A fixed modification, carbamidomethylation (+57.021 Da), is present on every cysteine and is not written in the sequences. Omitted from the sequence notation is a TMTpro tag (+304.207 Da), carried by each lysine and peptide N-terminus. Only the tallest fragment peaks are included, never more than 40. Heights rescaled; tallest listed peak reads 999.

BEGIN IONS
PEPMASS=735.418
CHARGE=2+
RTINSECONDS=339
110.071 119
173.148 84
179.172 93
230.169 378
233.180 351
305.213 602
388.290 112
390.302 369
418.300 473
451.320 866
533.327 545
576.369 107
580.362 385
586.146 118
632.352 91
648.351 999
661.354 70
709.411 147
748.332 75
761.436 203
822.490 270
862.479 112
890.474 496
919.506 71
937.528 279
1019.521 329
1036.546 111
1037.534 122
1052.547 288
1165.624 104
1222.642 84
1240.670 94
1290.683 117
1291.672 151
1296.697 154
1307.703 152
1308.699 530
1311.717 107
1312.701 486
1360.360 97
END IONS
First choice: IDDLEEK
Posterior probability: 0.95
Lower-ranked matches: n/a
PTMs: only the fixed ones; Chemical formula: C52[13C]14H110N10[15N]4O22; Cleavage: one end was not made by the enzyme
Ion assignments: 451.320 y1, 580.362 y2, 709.411 y3, 822.490 y4, 937.528 y5, 1052.547 y6, 418.300 b1, 533.327 b2, 648.351 b3, 761.436 b4, 890.474 b5, 1019.521 b6, 919.506 y5-H2O, 390.302 a1, 862.479 a5, 305.213 cleaved tag

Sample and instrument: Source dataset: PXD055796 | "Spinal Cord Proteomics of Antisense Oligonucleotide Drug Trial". The sample was taken from Homo sapiens. Sample conditions: run type: fraction series; material: spinal cord tissue; extract: high-pH reversed-phase peptide fraction; fraction: 49. Proteins were proteolysed with trypsin. Acquired on Orbitrap Astral with HCD.